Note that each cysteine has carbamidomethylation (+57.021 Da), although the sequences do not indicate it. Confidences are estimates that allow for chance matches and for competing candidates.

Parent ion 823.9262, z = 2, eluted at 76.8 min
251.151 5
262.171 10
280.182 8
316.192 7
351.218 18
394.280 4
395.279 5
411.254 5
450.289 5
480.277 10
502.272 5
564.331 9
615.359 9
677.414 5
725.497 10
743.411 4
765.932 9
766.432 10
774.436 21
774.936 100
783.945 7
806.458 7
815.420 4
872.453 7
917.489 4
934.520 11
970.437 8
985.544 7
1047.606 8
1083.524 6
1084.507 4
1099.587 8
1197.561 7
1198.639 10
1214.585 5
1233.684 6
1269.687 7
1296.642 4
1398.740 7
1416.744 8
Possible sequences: {"K(+4.03)GGS(+79.97)WIQEINVAEK(+4.03)": 0.99}
Cleavages seen: 9 of 13
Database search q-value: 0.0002
Protein: DNA-dependent protein kinase catalytic subunit (PRKDC, P78527)
Protein positions: 4023-4036
Taxon: Homo sapiens
Neutral mass: 1645.838 Da
Order not shown by the fragments: K1-S4, E13-K14
Peak identities: 280.182 y2, 351.218 y3, 450.289 y4, 564.331 y5, 677.414 y6, 806.458 y7, 934.520 y8, 1047.606 y9, 1233.684 y10, 970.437 b8, 1083.524 b9, 1197.561 b10, 1296.642 b11, 262.171 y2-H2O, 917.489 y8-NH3, 1416.744 y13-H3PO4, 316.192 b4-H3PO4, 502.272 b5-H3PO4, 615.359 b6-H3PO4, 743.411 b7-H3PO4, 872.453 b8-H3PO4, 985.544 b9-H3PO4, 1099.587 b10-H3PO4, 1269.687 b12-H3PO4, 1398.740 b13-H3PO4, 774.936 precursor-H3PO4++, 815.420 precursor-NH3++

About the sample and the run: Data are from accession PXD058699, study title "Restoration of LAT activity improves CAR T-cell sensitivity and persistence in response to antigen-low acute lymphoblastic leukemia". Sample organism: Homo sapiens. SDS/TCEP lysis, SP3 digestion with Lys-C/trypsin, TiO2 then Fe-NTA phosphopeptide enrichment, high-pH C18 fractionation into 12 concatenated fractions; SILAC (light/medium/heavy) analysed on Q Exactive HF-X. The sample: strain: Jurkat (CD22BBz CAR clone) co-incubated with NALM6; material: cells; time: 15 min co-incubation; extract: phosphopeptides (TiO2 and Fe-NTA enrichment); fraction: high pH fraction 11. Enzyme used for proteolysis: trypsin. Recorded with HCD fragmentation (instrument: Q Exactive HF-X).